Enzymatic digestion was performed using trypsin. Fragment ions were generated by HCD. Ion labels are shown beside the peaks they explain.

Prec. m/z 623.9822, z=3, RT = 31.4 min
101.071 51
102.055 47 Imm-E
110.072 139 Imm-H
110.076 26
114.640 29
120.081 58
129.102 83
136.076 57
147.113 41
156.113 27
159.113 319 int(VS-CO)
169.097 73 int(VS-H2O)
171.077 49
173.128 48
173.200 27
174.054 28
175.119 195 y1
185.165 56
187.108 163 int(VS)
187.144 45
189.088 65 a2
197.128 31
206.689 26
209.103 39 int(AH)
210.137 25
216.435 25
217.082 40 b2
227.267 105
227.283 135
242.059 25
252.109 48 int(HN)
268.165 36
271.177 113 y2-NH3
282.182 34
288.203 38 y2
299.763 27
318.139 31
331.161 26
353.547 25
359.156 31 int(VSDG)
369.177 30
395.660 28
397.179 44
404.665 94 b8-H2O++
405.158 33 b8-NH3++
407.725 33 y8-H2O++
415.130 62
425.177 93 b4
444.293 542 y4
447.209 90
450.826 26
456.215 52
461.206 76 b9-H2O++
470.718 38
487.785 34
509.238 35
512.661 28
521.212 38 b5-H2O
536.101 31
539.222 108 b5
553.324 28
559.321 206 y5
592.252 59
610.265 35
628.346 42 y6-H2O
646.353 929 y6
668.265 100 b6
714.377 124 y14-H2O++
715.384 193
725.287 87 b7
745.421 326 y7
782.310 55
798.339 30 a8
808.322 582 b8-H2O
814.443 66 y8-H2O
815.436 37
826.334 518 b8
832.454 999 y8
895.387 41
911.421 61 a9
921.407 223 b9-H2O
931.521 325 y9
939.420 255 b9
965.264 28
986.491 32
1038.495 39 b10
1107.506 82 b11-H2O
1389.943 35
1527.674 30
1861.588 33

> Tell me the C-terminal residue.
Arginine, i.e. R.

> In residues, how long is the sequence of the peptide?
Residues: 18.

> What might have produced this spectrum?
SEAHNEGTIVSVSDGVIR
Conf.: 99%

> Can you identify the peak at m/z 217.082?
m/z: 217.082 | Ion: b2 | Description: the first 2 residues (SE), charge 1+